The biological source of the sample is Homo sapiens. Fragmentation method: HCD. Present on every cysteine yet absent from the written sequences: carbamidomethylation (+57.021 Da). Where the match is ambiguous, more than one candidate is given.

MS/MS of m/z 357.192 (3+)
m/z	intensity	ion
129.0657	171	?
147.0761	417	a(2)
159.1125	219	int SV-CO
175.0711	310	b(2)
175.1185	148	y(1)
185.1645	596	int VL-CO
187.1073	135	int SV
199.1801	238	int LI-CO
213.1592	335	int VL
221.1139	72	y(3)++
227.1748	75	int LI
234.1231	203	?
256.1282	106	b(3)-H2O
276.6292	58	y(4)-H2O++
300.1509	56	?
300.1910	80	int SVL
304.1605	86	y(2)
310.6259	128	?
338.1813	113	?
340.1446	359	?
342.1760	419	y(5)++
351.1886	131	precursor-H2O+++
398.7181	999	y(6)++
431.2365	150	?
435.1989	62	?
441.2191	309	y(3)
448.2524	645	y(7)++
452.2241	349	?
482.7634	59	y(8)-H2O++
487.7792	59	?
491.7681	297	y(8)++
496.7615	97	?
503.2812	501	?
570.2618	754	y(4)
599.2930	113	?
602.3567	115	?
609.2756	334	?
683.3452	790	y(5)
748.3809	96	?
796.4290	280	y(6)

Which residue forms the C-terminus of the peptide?
That is arginine (R).

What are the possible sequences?
SSVLIEHQ(deam)R
Certainty: confident, 99%
Other possibilities: nothing close

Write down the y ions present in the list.
y1, y2, y3, y4, y5, y6, y7 and y8.

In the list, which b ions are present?
b2.

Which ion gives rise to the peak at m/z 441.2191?
Peak m/z 441.2191 -> y(3): the last 3 residues (HQR), charge 1+.

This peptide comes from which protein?
Zinc finger protein GLI4 (GLI4, P10075), residues 307 to 315 (other genes whose proteins hold it: 1).